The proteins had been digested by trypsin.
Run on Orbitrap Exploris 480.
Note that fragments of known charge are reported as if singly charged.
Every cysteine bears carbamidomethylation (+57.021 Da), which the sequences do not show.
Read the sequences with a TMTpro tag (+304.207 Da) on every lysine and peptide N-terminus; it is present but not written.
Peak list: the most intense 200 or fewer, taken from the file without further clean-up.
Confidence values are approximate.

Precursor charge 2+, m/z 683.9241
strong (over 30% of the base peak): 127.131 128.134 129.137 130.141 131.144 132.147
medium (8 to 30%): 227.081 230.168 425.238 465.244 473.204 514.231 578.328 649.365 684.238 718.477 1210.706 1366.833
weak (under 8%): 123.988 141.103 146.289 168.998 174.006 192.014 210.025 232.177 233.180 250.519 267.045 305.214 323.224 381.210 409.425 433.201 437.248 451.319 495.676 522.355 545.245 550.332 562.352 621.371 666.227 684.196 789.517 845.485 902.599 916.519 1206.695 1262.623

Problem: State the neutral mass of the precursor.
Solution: Multiplying (m/z − 1.00728) by 2 gives a neutral mass of 1365.834 Da.

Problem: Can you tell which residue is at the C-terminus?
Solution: K, lysine.

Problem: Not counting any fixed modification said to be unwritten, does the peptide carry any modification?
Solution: No, nothing to report.

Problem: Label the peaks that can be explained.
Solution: 451.32 y1, 522.36 y2, 718.48 y4, 789.52 y5, 902.60 y6, 465.24 b1, 578.33 b2, 649.37 b3, 845.49 b5, 916.52 b6, 437.25 a1, 550.33 a2, 621.37 a3, 1366.83 prec, 305.21 cleaved tag, 127.13 reporter ion, 128.13 reporter ion, 129.14 reporter ion, 130.14 reporter ion, 131.14 reporter ion, 132.15 reporter ion

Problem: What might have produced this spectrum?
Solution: CLAPVAK 0.98

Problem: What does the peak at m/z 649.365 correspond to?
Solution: For m/z 649.365, the assignment is b3: the first 3 residues (CLA), charge 1+.

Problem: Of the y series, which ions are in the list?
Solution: y1, y2, y4, y5 and y6.